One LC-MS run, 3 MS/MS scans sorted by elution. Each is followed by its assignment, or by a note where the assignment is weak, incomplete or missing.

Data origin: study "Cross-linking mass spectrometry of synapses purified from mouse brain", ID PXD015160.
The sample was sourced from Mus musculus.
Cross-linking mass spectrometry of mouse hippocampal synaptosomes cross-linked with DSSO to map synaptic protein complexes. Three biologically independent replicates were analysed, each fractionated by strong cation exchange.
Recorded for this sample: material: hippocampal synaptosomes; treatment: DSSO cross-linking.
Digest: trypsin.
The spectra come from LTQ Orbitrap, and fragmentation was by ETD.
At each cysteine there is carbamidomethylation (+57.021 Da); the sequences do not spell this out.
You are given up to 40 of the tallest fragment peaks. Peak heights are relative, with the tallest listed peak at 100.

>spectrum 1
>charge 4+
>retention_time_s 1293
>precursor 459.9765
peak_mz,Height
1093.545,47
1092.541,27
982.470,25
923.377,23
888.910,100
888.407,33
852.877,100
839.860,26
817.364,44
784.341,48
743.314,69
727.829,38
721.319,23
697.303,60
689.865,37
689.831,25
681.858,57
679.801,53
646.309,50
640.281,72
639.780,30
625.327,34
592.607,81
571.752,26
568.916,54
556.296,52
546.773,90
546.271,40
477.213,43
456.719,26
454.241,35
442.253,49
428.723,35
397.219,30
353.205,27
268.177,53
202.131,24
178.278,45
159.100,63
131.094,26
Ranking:
#1 QGGRGPGAASEHQQEISK (prob. 40%)
#2 another sequence or form (prob. 60%)
Peak labels: c10^2 (428.723); z1 (131.094); c14^2 (689.831); z8 (982.470)

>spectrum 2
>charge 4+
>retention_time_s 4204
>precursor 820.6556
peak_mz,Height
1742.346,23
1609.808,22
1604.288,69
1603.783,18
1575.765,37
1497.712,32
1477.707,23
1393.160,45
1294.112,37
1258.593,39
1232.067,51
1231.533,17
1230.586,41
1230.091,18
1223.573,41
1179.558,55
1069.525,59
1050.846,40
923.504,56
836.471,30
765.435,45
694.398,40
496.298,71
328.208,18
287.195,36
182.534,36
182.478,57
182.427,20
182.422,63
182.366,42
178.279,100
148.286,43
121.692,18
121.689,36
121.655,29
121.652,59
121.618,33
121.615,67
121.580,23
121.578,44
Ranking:
#1 GRPAPTPAASQPPPQPEM(+15.99)PDLSHLTEEERK (prob. 90%)
Peak labels: c5 (496.298); z29^3 (1069.525); c10 (923.504); z20^2 (1179.558); c8 (765.435); z25^2 (1393.160); c7 (694.398); c29^3 (1050.846); z22^2 (1258.593); c29^2 (1575.765); z23^2 (1294.112); z2 (287.195); c28^2 (1497.712); c9 (836.471); c3 (328.208); z29^2 (1603.783)

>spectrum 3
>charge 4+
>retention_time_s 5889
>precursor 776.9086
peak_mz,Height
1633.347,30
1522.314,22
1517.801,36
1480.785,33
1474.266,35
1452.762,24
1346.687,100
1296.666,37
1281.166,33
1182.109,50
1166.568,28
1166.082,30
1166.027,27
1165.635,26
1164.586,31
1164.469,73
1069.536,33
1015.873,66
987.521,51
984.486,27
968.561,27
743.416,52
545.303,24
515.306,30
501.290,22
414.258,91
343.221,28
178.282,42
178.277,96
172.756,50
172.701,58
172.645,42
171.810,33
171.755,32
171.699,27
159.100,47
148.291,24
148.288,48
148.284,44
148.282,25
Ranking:
#1 ELREQLAQQQVHVEM(+15.99)DVAKPDLTAALR (prob. 90%)
Peak labels: c23^2 (1346.687); z4 (414.258); z7 (743.416); c20^2 (1182.109); z1 (159.100); c26^2 (1474.266); c18^2 (1069.536); z23^2 (1281.166); z5 (515.306); z3 (343.221); c16^2 (984.486); z9 (968.561); c4 (545.303)